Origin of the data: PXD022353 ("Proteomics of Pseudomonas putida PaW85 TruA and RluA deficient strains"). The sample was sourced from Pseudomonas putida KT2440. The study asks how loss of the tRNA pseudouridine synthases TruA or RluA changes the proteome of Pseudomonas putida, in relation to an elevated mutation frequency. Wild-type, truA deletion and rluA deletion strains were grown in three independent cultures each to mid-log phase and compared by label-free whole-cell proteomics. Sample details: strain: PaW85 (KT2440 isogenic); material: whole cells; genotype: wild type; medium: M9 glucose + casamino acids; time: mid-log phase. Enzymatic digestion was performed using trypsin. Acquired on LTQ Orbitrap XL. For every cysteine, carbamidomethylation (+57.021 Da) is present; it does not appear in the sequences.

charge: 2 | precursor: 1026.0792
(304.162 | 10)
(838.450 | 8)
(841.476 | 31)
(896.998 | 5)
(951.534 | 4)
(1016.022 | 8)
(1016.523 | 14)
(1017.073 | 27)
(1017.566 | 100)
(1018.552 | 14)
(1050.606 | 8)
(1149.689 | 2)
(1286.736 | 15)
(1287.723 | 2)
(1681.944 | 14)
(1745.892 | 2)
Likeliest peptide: QLQPQGIHVVIGHGAELVR
Probability: 0.90
Mods: none | Formula: C91H151N29O25 | Calculated monoisotopic mass: 2050.1436 Da | Error: +0.1 ppm | Bonds covered: 5 of 18 | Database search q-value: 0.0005 | Observed mass: 2050.144 Da
What each peak is: 838.450 (y8) | 841.476 (y16^2) | 896.998 (y17-17^2) | 951.534 (y9) | 1017.073 (prec-18^2) | 1017.566 (prec-17^2) | 1050.606 (y10) | 1286.736 (y12) | 1681.944 (y16)